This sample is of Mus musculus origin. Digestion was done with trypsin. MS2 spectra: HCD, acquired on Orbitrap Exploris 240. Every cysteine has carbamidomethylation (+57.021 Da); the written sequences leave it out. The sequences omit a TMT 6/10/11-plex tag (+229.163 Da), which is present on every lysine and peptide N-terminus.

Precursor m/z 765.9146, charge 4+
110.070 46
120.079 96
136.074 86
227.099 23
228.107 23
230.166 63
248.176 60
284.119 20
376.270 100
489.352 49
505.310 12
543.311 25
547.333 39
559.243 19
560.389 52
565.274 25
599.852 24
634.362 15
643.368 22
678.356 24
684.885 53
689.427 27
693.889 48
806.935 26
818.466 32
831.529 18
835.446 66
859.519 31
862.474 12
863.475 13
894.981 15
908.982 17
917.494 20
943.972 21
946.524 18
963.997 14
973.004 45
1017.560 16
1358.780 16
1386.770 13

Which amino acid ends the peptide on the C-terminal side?
Lysine, i.e. K.

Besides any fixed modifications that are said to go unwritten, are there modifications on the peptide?
Modifications to report: none.

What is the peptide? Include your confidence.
{"RGLFGVPELSTPEGFQVAQEEALK": "high"}

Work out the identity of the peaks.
[(120.079, "immonium F"), (227.099, "int. PE"), (230.166, "whole tag"), (284.119, "int. PEG"), (376.270, "y1+"), (489.352, "y2+"), (543.311, "b8++"), (559.243, "int. PEGFQ"), (560.389, "y3+"), (599.852, "b9++"), (634.362, "b10-H2O++"), (643.368, "b10++"), (684.885, "b11-H2O++"), (689.427, "y4+"), (693.889, "b11++"), (806.935, "b13++"), (818.466, "y5+"), (831.529, "a6+"), (835.446, "b14++"), (859.519, "b6+"), (908.982, "b15++"), (946.524, "y6+"), (963.997, "b16-H2O++"), (973.004, "b16++"), (1017.560, "y7+"), (1358.780, "a11+"), (1386.770, "b11+")]

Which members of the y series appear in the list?
y1, y2, y3, y4, y5, y6 and y7.

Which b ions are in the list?
b6, b8, b9, b10, b11, b13, b14, b15 and b16.

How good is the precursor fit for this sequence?
Theoretical m/z 765.9247; mass error -13.2 ppm.

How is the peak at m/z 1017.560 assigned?
The peak at m/z 1017.560 is the ion y7+, which here means the last 7 residues (AQEEALK), charge 1+.